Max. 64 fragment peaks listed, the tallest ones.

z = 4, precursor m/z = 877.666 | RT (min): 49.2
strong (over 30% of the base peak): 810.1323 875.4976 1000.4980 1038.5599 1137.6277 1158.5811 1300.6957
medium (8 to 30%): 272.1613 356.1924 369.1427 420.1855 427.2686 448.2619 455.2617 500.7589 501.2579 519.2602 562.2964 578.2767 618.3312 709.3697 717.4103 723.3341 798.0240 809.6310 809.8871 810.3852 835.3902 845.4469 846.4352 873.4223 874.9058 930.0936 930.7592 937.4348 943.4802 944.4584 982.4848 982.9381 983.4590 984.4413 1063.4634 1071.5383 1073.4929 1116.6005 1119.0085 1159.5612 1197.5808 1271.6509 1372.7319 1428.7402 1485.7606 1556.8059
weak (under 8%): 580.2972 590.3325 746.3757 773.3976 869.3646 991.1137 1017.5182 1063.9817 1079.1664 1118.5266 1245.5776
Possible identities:
#1 GLTPGLHGFHVHQYGDSTN[Deamidated]GC[Carbamidomethyl]ISAGPHFNPFGK [moderate, 65%]
#2 GLTPGLHGFHVHQYGDSTNGC[Carbamidomethyl]ISAGPHFNPFGK at M+1 [very low, 10%]
#3 GLTPGLHGFHVHQ[Deamidated]YGDSTNGC[Carbamidomethyl]ISAGPHFNPFGK [very low, 10%]
Precursor neutral mass: 3506.635 Da
Matched peaks for the leading candidate:
* 272.1613 = b3
* 448.2619 = y4
* 500.7589 = y9²⁺
* 501.2579 = y9²⁺ 13C
* 562.2964 = y5
* 618.3312 = b12-H2O²⁺
* 709.3697 = y6
* 798.0240 = y22³⁺
* 846.4352 = y7
* 873.4223 = prec-NH3⁴⁺
* 943.4802 = y8
* 944.4584 = b18-NH3²⁺
* 983.4590 = y9-NH3
* 1000.4980 = y9
* 1017.5182 = b10
* 1063.9817 = y20²⁺
* 1071.5383 = y10
* 1116.6005 = b11
* 1119.0085 = b21²⁺
* 1158.5811 = y11
* 1245.5776 = b24-H2O²⁺
* 1271.6509 = y12

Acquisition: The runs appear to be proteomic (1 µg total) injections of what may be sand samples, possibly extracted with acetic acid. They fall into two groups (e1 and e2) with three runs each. The proteins were cleaved with trypsin. How were the ions fragmented? By HCD.